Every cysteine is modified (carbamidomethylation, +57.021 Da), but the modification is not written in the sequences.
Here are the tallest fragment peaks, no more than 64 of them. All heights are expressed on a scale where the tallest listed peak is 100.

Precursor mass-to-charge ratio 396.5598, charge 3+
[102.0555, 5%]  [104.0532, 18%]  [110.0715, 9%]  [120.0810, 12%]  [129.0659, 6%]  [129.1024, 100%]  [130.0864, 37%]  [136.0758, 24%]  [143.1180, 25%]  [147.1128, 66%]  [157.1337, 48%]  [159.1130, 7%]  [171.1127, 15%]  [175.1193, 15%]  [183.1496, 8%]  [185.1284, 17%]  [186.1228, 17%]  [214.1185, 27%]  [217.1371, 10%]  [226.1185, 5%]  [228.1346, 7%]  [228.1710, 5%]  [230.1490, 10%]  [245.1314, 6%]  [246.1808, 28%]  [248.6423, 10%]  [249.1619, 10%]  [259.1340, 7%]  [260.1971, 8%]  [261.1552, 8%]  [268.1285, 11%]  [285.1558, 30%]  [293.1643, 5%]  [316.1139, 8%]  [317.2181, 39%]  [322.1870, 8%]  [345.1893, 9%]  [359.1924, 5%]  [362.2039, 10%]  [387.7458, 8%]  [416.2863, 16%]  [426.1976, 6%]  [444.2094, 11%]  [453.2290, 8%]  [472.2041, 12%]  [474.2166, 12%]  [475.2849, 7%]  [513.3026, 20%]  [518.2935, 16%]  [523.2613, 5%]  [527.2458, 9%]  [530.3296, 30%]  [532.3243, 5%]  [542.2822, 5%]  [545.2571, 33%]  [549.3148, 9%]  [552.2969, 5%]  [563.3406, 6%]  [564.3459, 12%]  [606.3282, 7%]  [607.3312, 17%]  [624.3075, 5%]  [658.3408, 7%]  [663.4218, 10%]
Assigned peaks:
y(1) +K	147.1128
y(2) +V	246.1808
y(3) +A	317.2181
y(3)++	159.1130
y(4) +V	416.2863
y(5) +N	530.3296
b(2) +TK	230.1490
b(3) +E	359.1924
b(4) +D	474.2166
b(5) +A	545.2571
b(6) +L	658.3408
y(1)-H2O	129.1024
y(1)-NH3	130.0864
y(2)-H2O	228.1710
y(5)-NH3	513.3026
b(5)-H2O	527.2458
int(NVA)	285.1558
int(EDA)	316.1139
int(KEDA)	444.2094
E immonium	102.0555
ID: TKEDALNVAVK
Estimated confidence: 0.99
Other possibilities: none close
Molecular formula: C51H90N14O18 | Monoisotopic mass: 1186.6558 Da | Precursor error: +1.5 ppm | Matched intensity: 49% | Bond coverage: 9 of 10 | Protein's organism: Chlamydomonas reinhardtii | Observed mass: 1186.658 Da | Stretches of unproven order: T1-K2

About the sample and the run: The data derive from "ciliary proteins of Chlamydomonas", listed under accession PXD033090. Sampled organism(s): Chlamydomonas reinhardtii. Recorded for this sample: strain: 21gr (CC-1690, mt+); genotype: wild type; material: cilia. The protease here was trypsin. Data were collected with HCD fragmentation on Q Exactive HF.